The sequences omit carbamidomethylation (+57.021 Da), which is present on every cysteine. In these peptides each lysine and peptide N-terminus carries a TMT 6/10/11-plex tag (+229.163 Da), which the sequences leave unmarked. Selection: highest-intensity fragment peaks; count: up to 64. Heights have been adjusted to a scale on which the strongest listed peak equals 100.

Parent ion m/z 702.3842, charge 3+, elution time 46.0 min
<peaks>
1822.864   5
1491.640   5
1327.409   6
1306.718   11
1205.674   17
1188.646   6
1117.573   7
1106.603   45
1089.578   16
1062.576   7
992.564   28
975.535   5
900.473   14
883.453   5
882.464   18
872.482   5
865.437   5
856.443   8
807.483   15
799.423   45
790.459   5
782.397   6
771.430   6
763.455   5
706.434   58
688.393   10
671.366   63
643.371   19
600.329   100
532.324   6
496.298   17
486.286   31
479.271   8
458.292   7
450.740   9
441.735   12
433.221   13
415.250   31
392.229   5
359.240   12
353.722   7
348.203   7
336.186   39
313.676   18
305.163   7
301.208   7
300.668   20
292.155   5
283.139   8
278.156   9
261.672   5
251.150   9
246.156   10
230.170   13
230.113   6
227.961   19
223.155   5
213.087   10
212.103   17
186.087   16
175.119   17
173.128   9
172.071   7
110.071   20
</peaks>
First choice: ANANAQTVNGQTPLHIAR (99%)
Calculated mass: 2104.1340 Da
Precursor mass error: -1.6 ppm
Explained intensity: 76%
Bond coverage: 15 of 17
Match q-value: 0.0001
Order taken from the database: G10-Q11, P13-L14
Annotation: y1+ at 175.119, y2+ at 246.156, y3+ at 359.240, y4+ at 496.298, y6+ at 706.434, y6++ at 353.722, y7+ at 807.483, y9+ at 992.564, y10+ at 1106.603, y11+ at 1205.674, y12+ at 1306.718, b1+ at 301.208, b2+ at 415.250, b3+ at 486.286, b4+ at 600.329, b5+ at 671.366, b6+ at 799.423, b7+ at 900.473, y4-NH3+ at 479.271, y7-NH3+ at 790.459, y9-NH3+ at 975.535, y10-NH3+ at 1089.578, y11-NH3+ at 1188.646, b6-NH3+ at 782.397, b7-H2O+ at 882.464, b7-NH3+ at 883.453, b15-NH3++ at 865.437, a3+ at 458.292, a5+ at 643.371, a6+ at 771.430, a7+ at 872.482, NG internal at 172.071, NA internal at 186.087, QT-H2O internal at 212.103, LH-CO internal at 223.155, QT internal at 230.113, LH internal at 251.150, PLH internal at 348.203, PLHIA internal at 532.324, imm H at 110.071, whole tag at 230.170

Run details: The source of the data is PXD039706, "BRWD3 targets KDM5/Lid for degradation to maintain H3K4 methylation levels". The sample material stems from Drosophila melanogaster. Recorded for this sample: material: embryos; time: 18-24 h after egg laying; extract: anti-HA immunoprecipitation; mixed conditions: BRWD3-HA IP and Oregon-R control IP, 3 replicates each. Digestion enzyme: trypsin. Instrument and fragmentation method: Orbitrap Fusion, HCD.